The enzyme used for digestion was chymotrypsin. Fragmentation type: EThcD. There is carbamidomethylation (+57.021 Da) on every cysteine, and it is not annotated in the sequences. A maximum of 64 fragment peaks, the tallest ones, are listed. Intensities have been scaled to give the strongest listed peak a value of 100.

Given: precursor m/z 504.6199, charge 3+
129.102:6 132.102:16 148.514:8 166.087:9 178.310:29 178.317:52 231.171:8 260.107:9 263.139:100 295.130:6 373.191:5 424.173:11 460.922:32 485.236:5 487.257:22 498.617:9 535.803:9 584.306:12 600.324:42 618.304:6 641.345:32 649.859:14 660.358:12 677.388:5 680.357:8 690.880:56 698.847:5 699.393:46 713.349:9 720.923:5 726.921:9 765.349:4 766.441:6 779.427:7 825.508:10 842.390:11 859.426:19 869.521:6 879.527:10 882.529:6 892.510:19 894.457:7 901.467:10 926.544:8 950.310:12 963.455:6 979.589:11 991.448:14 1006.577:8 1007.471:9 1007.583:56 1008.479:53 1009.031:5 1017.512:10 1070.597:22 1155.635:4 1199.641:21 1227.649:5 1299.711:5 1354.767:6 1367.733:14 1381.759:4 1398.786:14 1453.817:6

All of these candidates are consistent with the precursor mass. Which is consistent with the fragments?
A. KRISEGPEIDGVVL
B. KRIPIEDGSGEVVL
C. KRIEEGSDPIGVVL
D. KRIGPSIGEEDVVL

Option B, KRIPIEDGSGEVVL.

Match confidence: 99%
Peak annotations: 132.102 [y1] | 231.171 [y2] | 498.617 [precursor-H2O(3+)] | 535.803 [c10(2+)] | 600.324 [c11(2+)] | 641.345 [b12(2+)] | 649.859 [c12(2+)] | 660.358 [y7] | 690.880 [b13(2+)] | 699.393 [c13(2+)] | 869.521 [c7] | 926.544 [c8] | 1017.512 [y10] | 1070.597 [c10] | 1199.641 [c11] | 1227.649 [y12] | 1367.733 [z13]